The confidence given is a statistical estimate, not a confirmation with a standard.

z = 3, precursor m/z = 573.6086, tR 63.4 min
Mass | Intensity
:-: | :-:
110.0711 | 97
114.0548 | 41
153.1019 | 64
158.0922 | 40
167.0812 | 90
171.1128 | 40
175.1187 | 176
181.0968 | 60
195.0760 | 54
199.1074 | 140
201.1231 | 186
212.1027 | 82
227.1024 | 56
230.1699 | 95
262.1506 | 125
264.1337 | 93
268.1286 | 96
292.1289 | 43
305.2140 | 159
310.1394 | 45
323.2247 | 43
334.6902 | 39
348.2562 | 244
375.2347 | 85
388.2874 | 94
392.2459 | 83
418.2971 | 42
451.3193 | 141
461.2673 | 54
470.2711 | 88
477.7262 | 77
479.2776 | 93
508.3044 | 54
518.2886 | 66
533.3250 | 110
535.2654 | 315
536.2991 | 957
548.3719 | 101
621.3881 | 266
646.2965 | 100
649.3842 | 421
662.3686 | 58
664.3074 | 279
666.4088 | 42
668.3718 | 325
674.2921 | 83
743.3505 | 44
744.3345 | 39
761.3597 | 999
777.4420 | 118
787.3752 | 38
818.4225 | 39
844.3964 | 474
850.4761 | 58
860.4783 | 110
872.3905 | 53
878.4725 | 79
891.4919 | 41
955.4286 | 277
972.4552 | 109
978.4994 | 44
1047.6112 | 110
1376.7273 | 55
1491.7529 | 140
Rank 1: [TMTpro]-SSGLQT[Phospho]PEC[Carbamidomethyl]LSR [0.99]
Formula: C61[13C]7H117N18[15N]2O27PS
Calculated mass: 1717.8031 Da
Explained intensity: 63%
Neutral mass: 1717.804 Da
Marked peaks: 175.1187 y1, 262.1506 y2, 375.2347 y3, 535.2654 y4, 664.3074 y5, 761.3597 y6, 392.2459 b1, 479.2776 b2, 536.2991 b3, 649.3842 b4, 777.4420 b5, 158.0922 y1-NH3, 646.2965 y5-H2O, 743.3505 y6-H2O, 744.3345 y6-NH3, 844.3964 y7-H3PO4, 972.4552 y8-H3PO4, 461.2673 b2-H2O, 518.2886 b3-H2O, 860.4783 b6-H3PO4, 508.3044 a3, 621.3881 a4, 171.1128 int. GL, 199.1074 int. PE-CO, 201.1231 int. LS, 227.1024 int. PE, 305.2140 tag ion

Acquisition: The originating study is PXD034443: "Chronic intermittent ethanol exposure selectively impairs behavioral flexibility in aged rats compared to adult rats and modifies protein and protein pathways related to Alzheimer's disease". Taxon: Rattus norvegicus. Recorded for this sample: material: hippocampus; time: aged (70 weeks old at start); extract: phosphopeptide enrichment; tmt mix: ethanol gavage and water gavage rats; fraction: 5. The sample was digested using trypsin. The data come from Q Exactive HF.